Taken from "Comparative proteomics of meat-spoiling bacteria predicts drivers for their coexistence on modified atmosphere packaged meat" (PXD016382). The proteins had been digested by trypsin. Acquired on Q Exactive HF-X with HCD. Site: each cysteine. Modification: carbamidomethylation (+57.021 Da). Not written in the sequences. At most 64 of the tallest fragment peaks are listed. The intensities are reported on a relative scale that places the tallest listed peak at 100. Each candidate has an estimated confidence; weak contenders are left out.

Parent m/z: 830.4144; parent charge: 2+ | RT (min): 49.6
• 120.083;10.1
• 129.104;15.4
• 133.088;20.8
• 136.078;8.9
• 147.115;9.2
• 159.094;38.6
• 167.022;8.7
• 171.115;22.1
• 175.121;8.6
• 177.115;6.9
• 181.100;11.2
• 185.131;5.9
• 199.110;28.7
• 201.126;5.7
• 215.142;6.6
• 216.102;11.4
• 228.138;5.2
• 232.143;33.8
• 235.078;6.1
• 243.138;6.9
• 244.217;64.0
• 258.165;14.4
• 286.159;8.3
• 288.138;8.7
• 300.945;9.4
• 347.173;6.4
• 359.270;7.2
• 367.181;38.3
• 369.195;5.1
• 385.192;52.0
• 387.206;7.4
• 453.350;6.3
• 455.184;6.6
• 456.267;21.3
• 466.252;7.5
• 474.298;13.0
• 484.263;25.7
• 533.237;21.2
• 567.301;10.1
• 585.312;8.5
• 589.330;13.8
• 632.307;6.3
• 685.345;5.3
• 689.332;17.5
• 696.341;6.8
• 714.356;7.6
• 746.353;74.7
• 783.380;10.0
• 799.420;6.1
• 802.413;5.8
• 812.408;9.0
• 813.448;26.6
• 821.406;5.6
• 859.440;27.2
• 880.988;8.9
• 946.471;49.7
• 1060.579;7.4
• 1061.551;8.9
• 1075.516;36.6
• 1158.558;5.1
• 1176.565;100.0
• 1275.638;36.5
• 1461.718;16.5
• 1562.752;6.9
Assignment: PTWVTESIGGVGEDGR [near certain]
PTMs: none; Chemical formula: C71H110N20O26; Mass error: +14.6 ppm; Intensity explained: 72%; Bond coverage: 14 of 15; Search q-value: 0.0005; Neutral mass: 1658.814 Da; Termini: one end was not made by the enzyme; Residues the ladder does not order: G12-E13
Identified fragments: y(12) at 1176.565 | y(8) at 746.353 | b(3) at 385.192 | y(10) at 946.471 | immonium W at 159.094 | b(3)-H2O at 367.181 | y(11) at 1075.516 | y(13) at 1275.638 | y(2) at 232.143 | b(2) at 199.110 | y(9) at 859.440 | b(4) at 484.263 | a(2) at 171.115 | a(4) at 456.267 | y(5) at 533.237 | y(7) at 689.332 | y(14) at 1461.718 | int(WV-CO) at 258.165 | b(2)-H2O at 181.100 | b(5)-H2O at 567.301 | b(7)-H2O at 783.380 | int(TW) at 288.138 | y(1) at 175.121 | b(5) at 585.312 | int(WV) at 286.159 | b(6) at 714.356 | b(4)-H2O at 466.252 | int(TWV) at 387.206 | y(15) at 1562.752 | b(6)-H2O at 696.341 | y(3) at 347.173 | y(6) at 632.307 | int(VT) at 201.126 | parent-H2O(2+) at 821.406 | int(IGG) at 228.138 | y(12)-H2O at 1158.558 | int(TWV-H2O) at 369.195